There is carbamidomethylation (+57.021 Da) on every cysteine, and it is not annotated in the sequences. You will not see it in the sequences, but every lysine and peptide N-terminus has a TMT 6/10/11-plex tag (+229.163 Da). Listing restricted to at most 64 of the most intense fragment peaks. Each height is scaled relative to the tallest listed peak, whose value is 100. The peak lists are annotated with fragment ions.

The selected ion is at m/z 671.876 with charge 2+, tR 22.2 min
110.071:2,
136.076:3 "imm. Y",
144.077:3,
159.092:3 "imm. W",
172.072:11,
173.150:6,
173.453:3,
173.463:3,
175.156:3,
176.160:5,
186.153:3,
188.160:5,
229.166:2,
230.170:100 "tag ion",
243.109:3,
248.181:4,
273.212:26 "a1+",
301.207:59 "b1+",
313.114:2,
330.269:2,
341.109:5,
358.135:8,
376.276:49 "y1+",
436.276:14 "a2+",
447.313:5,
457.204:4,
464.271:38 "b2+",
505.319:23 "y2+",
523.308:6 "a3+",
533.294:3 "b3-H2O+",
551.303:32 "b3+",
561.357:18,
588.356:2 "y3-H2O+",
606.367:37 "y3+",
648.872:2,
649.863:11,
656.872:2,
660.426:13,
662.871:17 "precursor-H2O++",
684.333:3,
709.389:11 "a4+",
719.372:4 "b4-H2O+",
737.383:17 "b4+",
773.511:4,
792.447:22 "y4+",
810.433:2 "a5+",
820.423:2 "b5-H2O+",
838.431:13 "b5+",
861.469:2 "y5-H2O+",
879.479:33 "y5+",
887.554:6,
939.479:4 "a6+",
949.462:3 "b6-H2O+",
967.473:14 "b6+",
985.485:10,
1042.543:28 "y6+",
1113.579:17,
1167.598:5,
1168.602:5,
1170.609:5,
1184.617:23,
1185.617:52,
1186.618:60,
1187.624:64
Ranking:
1. AYSWTEK	firm, 99%
Modified residues: only the fixed ones
Formula: C57[13C]8H97N11[15N]2O17
Calculated monoisotopic mass: 1341.7334 Da
Matched intensity: 60%
Cleavages seen: 6 of 6
Order not shown by the fragments: none

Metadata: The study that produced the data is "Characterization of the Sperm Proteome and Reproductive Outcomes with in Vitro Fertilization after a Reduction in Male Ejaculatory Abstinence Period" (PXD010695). The specimen is from Homo sapiens. The sample: material: sperm from semen; clinical group: normal. Enzymatic digestion was performed using trypsin. Run on Orbitrap Fusion, fragmented with HCD.